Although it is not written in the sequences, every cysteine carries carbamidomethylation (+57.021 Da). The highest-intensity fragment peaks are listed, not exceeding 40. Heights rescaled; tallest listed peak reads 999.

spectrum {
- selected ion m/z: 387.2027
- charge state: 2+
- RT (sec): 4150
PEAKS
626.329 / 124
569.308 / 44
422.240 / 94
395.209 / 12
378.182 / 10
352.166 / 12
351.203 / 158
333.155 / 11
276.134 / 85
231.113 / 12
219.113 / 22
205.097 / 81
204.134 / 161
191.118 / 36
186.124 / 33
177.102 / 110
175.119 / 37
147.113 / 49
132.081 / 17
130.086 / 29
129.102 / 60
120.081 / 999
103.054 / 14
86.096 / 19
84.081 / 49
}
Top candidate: FGFAFGK
Match confidence: high, 99%
Protein's organism: Pisum sativum
Measured neutral mass: 772.391 Da
Annotated peaks:
84.08  K-NH3 immonium
120.08  F immonium
129.10  y1-H2O
130.09  y1-NH3
147.11  y1
177.10  a2
186.12  y2-H2O
191.12  internal FA-CO
204.13  y2
205.10  b2
219.11  internal FA
276.13  internal GFA
351.20  y3
352.17  b3
422.24  y4
569.31  y5
626.33  y6

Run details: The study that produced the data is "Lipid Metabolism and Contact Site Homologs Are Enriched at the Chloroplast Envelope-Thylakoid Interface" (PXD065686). The origin of the sample is Lathyrus oleraceus. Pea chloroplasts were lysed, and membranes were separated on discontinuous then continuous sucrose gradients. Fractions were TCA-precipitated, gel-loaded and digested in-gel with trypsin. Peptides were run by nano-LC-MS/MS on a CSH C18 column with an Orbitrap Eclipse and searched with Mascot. Sample details: material: chloroplast membrane fraction; extract: sucrose gradient membrane fraction, in-gel tryptic digest. Digestion of the proteins employed trypsin. Measured on Orbitrap Eclipse.